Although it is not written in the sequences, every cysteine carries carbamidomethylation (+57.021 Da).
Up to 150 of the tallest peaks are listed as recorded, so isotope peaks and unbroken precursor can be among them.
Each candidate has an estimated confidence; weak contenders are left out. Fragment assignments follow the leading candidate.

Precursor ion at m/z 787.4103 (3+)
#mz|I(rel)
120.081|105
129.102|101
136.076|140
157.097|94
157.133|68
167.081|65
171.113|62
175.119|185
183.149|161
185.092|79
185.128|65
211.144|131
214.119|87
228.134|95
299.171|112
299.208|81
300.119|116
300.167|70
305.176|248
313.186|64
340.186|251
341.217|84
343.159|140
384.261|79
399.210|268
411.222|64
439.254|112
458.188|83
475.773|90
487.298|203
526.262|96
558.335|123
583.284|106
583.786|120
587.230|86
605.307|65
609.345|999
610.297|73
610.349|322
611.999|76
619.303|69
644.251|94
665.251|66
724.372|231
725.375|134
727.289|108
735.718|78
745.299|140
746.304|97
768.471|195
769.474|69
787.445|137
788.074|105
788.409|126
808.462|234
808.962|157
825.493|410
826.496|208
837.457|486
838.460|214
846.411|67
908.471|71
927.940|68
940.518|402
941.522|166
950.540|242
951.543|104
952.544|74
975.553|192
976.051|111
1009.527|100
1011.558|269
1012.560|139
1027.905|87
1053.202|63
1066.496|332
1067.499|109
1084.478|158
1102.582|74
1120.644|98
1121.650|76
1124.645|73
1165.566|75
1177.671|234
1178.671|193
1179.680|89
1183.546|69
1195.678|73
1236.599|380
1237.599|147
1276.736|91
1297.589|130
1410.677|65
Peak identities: 175.119 [y1 +R], 399.210 [y3 +SH], 609.345 [y5 +PI], 305.176 [y5 2+], 724.372 [y6 +D], 837.457 [y7 +L], 950.540 [y8 +L], 475.773 [y8 2+], 1120.644 [y10 +GL], 1177.671 [y11 +G], 1276.736 [y12 +V], 808.462 [y15 2+ +PIE], 1009.527 [y19 2+], 343.159 [b4], 458.188 [b5 +D], 745.299 [b8 +SEA], 1084.478 [b11 +PIE], 1183.546 [b12 +V], 1297.589 [b14 +GG], 1410.677 [b15 +L], 727.289 [b8-H2O], 228.134 [a3], 129.102 [internal VG-CO], 157.097 [internal VG], 167.081 [internal PS-H2O], 171.113 [internal GL], 183.149 [internal PI-CO], 185.092 [internal PS], 211.144 [internal PI], 214.119 [internal VGG], 300.119 [internal PSD], 340.186 [internal PIE], 341.217 [internal GGLL], 411.222 [internal EAPI], 439.254 [internal PIEV], 587.230 [internal PSDSEA], 610.349 [y5 13C], 725.375 [y6 13C], 746.304 [b8 13C], 808.962 [y15 2+ 13C], 838.460 [y7 13C], 951.543 [y8 13C], 952.544 [y8 13C2], 1121.650 [y10 13C], 1178.671 [y11 13C], 1179.680 [y11 13C2]
Plausible peptides: {"TGPSDSEAPIEVGGLLLDPISHR": "99%"}
Chemical formula: C102H166N28O36 | Error: +3.0 ppm | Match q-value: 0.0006 | Observed mass: 2359.209 Da | Residues the ladder does not order: T1-S4, S6-A8, P9-E11, P19-I20, S21-H22
Looks chimeric with: GREFLENYGVAIADGPLAGLAAR (3+), giving 487.298 [y5], 558.335 [y6], 768.471 [y8], 825.493 [y9], 846.411 [b7], 940.518 [y10], 1011.558 [y11], 1066.496 [b9], 1124.645 [y12], 1165.566 [b10], 1195.678 [y13], 1236.599 [b11]

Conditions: Sample details: material: biological traces on historical clothing; extract: SDS-PAGE single band, trypsin digest. enzyme=trypsin. MS used: Orbitrap Astral.